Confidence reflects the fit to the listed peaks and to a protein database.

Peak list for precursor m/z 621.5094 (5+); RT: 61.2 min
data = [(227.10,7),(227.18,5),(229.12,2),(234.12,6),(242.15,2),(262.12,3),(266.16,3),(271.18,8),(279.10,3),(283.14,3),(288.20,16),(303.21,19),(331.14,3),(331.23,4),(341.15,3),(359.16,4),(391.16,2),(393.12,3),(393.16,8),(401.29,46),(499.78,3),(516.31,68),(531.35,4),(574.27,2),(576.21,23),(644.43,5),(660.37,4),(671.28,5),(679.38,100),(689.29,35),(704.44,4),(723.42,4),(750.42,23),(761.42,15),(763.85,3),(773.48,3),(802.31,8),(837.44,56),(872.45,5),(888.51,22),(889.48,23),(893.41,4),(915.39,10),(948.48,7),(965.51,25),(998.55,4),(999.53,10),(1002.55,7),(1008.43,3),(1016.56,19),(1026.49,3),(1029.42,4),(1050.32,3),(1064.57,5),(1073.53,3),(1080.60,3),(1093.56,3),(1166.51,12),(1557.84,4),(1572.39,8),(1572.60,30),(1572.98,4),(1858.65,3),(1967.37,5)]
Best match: IGC(+57.02)KDDPENFEEIHKQVVQSAYDIIR, probability 99%
PTMs: carbamidomethylation on C3 | Chemical formula: C135H211N37O45S | Precursor error: +0.8 ppm | Share of listed intensity explained: 60% | Bond coverage: 12 of 25 | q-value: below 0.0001 | Observed mass: 3102.511 Da | Order not shown by the fragments: I1-C3, K4-D5, P7-E8, N9-V17, I25-R26
Explained peaks:
- internal PE, 227.10
- internal II, 227.18
- internal DI, 229.12
- internal NF-CO, 234.12
- internal NF, 262.12
- internal HK, 266.16
- y2-NH3+, 271.18
- internal YD, 279.10
- y2+, 288.20
- b3+, 331.14
- internal PEN, 341.15
- internal KDD, 359.16
- internal ENF, 391.16
- y3+, 401.29
- y4+, 516.31
- b5+, 574.27
- b6-H2O+, 671.28
- y5+, 679.38
- b6+, 689.29
- y6+, 750.42
- y7+, 837.44
- b8+, 915.39
- y8-NH3+, 948.48
- y8+, 965.51
- y9+, 1064.57
Likely also present: GFSADGVEGHNVAELLQTELDKR [z=4] - y2+ 303.21, y5+ 660.37, y6+ 761.42, y7+ 889.48, y8+ 1002.55

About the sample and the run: Source organism: Schistosoma mansoni. Recorded for this sample: material: esophageal fragment; time: adult, 45 days after mouse infection. Digestion: trypsin.